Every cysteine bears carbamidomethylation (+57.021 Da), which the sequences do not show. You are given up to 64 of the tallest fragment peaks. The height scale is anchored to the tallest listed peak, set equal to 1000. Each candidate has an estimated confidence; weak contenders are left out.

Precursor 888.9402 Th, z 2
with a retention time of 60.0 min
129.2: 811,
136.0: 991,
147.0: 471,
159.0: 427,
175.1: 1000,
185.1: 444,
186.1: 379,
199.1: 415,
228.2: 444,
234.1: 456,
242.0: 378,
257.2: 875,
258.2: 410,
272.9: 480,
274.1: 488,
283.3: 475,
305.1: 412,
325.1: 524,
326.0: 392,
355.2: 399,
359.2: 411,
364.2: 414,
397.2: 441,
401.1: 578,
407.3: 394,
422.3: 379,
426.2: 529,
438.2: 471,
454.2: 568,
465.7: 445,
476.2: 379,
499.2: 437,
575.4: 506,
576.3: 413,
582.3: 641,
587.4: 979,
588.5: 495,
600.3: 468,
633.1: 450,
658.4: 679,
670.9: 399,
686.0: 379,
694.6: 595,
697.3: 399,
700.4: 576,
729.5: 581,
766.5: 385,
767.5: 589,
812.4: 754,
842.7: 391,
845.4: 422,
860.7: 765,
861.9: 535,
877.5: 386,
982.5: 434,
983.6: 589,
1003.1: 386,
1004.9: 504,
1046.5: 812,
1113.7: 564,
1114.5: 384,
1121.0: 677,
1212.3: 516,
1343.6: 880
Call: GAQLTEMGLM[Oxidation]AAGAGQVR 70% / GAQLTEM[Oxidation]GLMAAGAGQVR 25%
Source protein: Dihydroorotase (pyrC, I7GAC5); Residues: 136-153; Observed mass: 1775.866 Da
Interpreted peaks, assuming the first: 129.2 is b2 | 175.1 is y1 | 257.2 is b3 | 274.1 is y2 | 454.2 is b5-17 | 582.3 is b6-18 | 587.4 is y6 | 588.5 is y6 13C | 600.3 is b6 | 658.4 is y7 | 729.5 is y8 | 860.7 is y17^2 | 1046.5 is y11

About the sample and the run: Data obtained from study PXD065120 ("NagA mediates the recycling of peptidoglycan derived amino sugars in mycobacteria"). Derived from Mycolicibacterium smegmatis. Protein cleavage by trypsin. Run on Orbitrap Fusion. Expect fragment mass errors of up to 0.5 m/z.